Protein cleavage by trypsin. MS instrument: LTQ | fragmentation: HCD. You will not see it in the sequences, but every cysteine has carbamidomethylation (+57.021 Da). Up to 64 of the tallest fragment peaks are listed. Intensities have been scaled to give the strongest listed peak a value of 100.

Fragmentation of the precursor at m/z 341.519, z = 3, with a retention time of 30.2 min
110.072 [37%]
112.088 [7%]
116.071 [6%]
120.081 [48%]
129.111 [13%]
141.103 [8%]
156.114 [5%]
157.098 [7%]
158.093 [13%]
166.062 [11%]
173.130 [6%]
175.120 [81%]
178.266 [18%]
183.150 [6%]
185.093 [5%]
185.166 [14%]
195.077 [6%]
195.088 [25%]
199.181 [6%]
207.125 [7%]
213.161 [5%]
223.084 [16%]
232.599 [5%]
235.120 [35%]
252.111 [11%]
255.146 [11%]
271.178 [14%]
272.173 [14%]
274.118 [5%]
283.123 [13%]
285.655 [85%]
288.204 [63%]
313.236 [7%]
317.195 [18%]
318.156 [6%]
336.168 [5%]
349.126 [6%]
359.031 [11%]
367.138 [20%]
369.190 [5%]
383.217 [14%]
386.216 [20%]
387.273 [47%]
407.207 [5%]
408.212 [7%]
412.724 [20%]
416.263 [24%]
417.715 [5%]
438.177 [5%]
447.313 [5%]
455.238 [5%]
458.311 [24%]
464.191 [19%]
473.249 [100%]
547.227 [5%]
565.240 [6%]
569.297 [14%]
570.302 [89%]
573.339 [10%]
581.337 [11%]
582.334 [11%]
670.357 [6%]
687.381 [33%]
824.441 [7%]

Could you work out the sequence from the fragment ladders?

At charge 3+, a precursor m/z of 341.519 gives a neutral mass of 1021.535 Da.

Stepping through the y ions from the C-terminus, beginning from water plus a proton (19.018):
y1 175.120: +156.102 = R
y2 288.204: +113.084 = L/I
y3 387.273: +99.069 = V
y4 458.311: +71.038 = A
y5 573.339: +115.028 = D
y6 687.381: +114.042 = N
y7 824.441: +137.060 = H
The last y ion falls 198.10 short of MH+, which corresponds to a gap that may be P + T (this step gives no order)

We read the b series from the N-terminus, starting from a proton (1.007):
b ion 336.168: +335.161 = residues not identified by this step
b ion 565.240: +229.072 = a gap that may be D + N (this step gives no order)

Sequence with mass gaps: (198.10 Da)HNDAVLR. L = Leu or Ile.

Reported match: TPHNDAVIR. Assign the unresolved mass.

198.10 Da is TP, whose residues add up to 198.100.
Its calculated mass is 1021.530 Da, and the precursor gives 1021.535.

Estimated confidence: 99%
Fragment matches:
- 175.120: y1 +R
- 288.204: y2 +I
- 387.273: y3 +V
- 458.311: y4 +A
- 573.339: y5 +D
- 687.381: y6 +N
- 824.441: y7 +H
- 412.724: y7^2
- 336.168: b3 +TPH
- 565.240: b5 +ND
- 283.123: b5^2
- 158.093: y1-17
- 271.178: y2-17
- 670.357: y6-17
- 318.156: b3-18
- 547.227: b5-18
- 274.118: b5-18^2
- 367.138: HND internal
- 438.177: HNDA internal
- 464.191: PHND internal
- 110.072: Imm-H
- 112.088: Imm-R-17